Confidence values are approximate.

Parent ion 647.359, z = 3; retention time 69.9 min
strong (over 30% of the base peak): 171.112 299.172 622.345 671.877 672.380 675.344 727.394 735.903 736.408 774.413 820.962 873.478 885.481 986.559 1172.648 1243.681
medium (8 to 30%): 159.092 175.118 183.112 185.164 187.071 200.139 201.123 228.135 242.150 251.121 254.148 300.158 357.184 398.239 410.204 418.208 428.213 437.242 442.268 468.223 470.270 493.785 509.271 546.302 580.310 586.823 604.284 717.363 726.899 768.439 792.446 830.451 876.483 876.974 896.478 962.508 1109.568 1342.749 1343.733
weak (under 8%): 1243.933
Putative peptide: GLEGLQVAWLVVEKNER
Confidence: 0.99
Runners-up: none
Elemental formula: C87H142N24O26
Calculated monoisotopic mass: 1939.0527 Da
Share of listed intensity explained: 85%
Cleavages seen: 14 of 16
Species: Mus musculus
Order not fixed by the main ion series: G1-L2, N15-E16
Ions assigned: 175.118 y1 +R; 418.208 y3 +NE; 546.302 y4 +K; 675.344 y5 +E; 774.413 y6 +V; 873.478 y7 +V; 437.242 y7++; 986.559 y8 +L; 493.785 y8++; 1172.648 y9 +W; 586.823 y9++; 1243.681 y10 +A; 622.345 y10++; 1342.749 y11 +V; 671.877 y11++; 735.903 y12++ +Q; 792.446 y13++ +L; 820.962 y14++ +G; 885.481 y15++ +E; 171.112 b2 +GL; 300.158 b3 +E; 357.184 b4 +G; 768.439 b8; 726.899 y12-H2O++; 727.394 y12-NH3++; 876.483 y15-H2O++; 876.974 y15-NH3++; 580.310 b6-H2O; 187.071 internal EG; 200.139 internal QV-CO; 228.135 internal QV; 242.150 internal LQ; 299.172 internal GLQ; 398.239 internal GLQV; 428.213 internal EGLQ; 159.092 imm(W); 672.380 y11++ isotope; 736.408 y12++ isotope

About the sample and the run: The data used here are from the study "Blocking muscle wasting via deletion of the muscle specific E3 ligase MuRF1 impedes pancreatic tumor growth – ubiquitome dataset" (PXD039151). The sample derives from Mus musculus. Digestion was done with trypsin. Spectra from Orbitrap Fusion Lumos, fragmentation method HCD.